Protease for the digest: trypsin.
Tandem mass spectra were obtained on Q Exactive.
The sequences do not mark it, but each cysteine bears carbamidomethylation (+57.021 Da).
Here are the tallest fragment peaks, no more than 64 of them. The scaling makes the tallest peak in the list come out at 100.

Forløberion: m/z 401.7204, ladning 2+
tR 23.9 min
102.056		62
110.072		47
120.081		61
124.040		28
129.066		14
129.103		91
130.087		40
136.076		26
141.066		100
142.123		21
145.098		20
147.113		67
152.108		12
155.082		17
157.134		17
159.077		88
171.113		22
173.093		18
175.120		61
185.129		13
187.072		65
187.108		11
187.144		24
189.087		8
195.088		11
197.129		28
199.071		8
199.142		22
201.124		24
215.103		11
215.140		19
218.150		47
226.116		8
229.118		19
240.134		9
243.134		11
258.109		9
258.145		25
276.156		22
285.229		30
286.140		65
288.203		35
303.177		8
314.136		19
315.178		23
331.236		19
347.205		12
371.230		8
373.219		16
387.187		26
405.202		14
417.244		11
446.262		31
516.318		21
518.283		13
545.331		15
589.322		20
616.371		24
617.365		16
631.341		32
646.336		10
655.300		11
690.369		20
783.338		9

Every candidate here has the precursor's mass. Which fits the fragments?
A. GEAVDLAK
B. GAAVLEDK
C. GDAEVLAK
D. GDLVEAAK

A. b and y ion matches: 8 for A, 2 for B, 3 for C and 3 for D.

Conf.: 99%
Marked peaks:
* 129.103 = y1-H2O
* 159.077 = a2
* 147.113 = y1
* 286.140 = internal-AVD
* 187.072 = b2
* 102.056 = Imm-E
* 218.150 = y2
* 130.087 = y1-NH3
* 446.262 = y4
* 201.124 = y2-NH3
* 616.371 = y6
* 331.236 = y3
* 545.331 = y5
* 258.109 = b3